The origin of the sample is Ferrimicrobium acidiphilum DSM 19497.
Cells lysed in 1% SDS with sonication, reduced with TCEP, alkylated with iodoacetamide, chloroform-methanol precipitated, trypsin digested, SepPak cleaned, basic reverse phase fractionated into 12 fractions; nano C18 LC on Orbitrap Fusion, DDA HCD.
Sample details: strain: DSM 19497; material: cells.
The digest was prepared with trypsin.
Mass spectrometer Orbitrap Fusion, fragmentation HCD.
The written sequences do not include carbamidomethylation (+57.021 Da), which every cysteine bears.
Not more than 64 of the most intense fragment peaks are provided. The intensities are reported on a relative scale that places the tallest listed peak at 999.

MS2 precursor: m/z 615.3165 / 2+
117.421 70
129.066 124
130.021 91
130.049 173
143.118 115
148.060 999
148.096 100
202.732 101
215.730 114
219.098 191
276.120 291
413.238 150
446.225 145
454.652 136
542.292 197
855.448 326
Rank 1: GLLEELEAVGAE (secure)
Calculated mass: 1228.6187 Da; Explained intensity: 76%; Backbone bonds with an ion: 6 of 11; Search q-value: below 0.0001; Protein: Putative hydrolase YutF (yutF, A0A0D8FXI2); Observed mass: 1228.618 Da
Ions assigned:
ion	m/z
y1	148.060
y2	219.098
y3	276.120
y5	446.225
b4	413.238
b8	855.448
y1-H2O	130.049
a2	143.118
internal GA	129.066